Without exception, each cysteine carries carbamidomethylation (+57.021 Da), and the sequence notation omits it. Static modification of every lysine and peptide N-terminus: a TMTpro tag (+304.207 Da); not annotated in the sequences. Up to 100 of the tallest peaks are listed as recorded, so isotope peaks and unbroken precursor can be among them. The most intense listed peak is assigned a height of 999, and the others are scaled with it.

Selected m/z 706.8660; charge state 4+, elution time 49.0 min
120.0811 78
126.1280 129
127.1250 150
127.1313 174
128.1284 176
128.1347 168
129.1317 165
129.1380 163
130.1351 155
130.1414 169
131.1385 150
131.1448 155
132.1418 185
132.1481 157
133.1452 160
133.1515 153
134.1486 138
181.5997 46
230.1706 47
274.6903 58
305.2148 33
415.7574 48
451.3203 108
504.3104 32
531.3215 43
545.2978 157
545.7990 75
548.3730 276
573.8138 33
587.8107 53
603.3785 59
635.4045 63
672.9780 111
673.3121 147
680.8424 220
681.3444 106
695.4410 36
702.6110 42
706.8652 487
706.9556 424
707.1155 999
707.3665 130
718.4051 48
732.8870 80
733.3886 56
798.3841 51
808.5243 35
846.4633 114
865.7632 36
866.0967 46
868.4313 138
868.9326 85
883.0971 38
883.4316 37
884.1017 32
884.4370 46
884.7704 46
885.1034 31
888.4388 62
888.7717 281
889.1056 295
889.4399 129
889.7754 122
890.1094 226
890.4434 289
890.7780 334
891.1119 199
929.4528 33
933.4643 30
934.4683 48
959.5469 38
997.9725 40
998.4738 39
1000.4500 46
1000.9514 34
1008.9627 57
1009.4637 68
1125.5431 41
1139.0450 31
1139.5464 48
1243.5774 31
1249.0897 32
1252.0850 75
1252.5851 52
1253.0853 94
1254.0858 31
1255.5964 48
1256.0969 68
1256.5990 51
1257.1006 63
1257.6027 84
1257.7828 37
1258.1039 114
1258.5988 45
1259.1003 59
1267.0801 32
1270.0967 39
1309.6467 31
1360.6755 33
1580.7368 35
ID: SRPQTGNEADLFDSGDIFPK, carrying a sodium ion in place of a proton (+21.982 Da) at an undetermined site (prob. 90%)
From protein: WASH complex subunit 2 (Washc2, Q6PGL7)
Peak identities:
707.12 → parent++++ M+1
706.87 → parent++++
548.37 → y2
680.84 → b10++
132.14 → reporter ion
128.13 → reporter ion
127.13 → reporter ion
130.14 → reporter ion
128.13 → reporter ion
129.13 → reporter ion
129.14 → reporter ion
133.15 → reporter ion
132.15 → reporter ion
545.30 → y7++
131.14 → reporter ion
130.14 → reporter ion
133.15 → reporter ion
127.13 → reporter ion
131.14 → reporter ion
134.15 → reporter ion
868.43 → b13++
707.37 → parent++++ M+2
126.13 → reporter ion
451.32 → y1
681.34 → b10++ M+1
868.93 → b13++ M+1
732.89 → y10++
120.08 → F immonium
545.80 → y7++ M+1
1009.46 → b16++ M+1
274.69 → y2++
1008.96 → b16++
733.39 → y10++ M+1
587.81 → b8++
1139.55 → b18++ M+1
1000.45 → b16-NH3++
531.32 → b2-NH3
702.61 → parent-NH3++++
695.44 → y3
808.52 → y4
1000.95 → b16-NH3++ M+1
305.21 → cleaved tag
1360.68 → b10
1139.05 → b18++

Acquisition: Organism(s): Mus musculus. Recorded for this sample: multiplex: pooled TMTpro-16plex channels of mixed experimental conditions. Proteins were cut into peptides with trypsin. Instrument used: Orbitrap Eclipse. Fragmentation used: HCD.